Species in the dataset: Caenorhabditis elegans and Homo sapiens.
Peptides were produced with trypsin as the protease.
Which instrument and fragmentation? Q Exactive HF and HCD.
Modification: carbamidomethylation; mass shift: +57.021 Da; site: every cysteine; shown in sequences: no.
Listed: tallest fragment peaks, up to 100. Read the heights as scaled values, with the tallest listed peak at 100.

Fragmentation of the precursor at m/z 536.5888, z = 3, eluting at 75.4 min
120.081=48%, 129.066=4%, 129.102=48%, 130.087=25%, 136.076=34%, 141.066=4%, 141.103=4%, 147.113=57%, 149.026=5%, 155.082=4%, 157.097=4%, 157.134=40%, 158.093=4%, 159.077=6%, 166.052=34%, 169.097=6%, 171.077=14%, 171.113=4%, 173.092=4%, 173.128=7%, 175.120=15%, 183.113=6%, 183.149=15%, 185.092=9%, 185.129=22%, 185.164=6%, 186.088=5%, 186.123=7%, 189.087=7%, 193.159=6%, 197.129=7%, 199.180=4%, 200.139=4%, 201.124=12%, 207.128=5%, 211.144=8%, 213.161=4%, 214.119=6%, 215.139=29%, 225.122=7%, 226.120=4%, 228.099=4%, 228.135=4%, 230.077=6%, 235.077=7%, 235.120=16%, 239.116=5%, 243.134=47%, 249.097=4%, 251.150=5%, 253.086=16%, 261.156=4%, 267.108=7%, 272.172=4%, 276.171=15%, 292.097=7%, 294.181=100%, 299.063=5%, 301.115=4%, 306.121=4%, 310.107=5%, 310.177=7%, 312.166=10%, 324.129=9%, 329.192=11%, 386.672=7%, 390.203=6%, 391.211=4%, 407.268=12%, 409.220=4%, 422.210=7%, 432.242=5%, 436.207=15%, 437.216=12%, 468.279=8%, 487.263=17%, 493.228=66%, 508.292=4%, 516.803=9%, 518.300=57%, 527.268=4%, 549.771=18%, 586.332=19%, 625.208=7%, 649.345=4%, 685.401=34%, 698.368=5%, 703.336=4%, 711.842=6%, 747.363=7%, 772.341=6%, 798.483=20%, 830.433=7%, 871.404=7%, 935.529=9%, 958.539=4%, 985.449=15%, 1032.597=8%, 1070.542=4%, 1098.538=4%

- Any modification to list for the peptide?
  Yes, the following: oxidation on M14.

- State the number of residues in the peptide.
  A total of 14 residues.

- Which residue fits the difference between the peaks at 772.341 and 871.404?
  That is a gap of 99.063, so it matches valine (V) (residue mass 99.068).

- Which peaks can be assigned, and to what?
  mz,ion
166.052,y1
253.086,y2
310.107,y3
772.341,b6
386.672,b6++
871.404,b7
436.207,b7++
985.449,b8
493.228,b8++
1098.538,b9
549.771,b9++
189.087,y2-CH4SO
235.077,y2-H2O
292.097,y3-H2O
1070.542,a9
136.076,imm. Y

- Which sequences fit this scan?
  HDRYEAVNLVTGSM(ox)
Probability correct: 0.99

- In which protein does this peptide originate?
  DUF1525 domain-containing protein (d1054.10, Q18943, Caenorhabditis elegans), residues 139 to 152.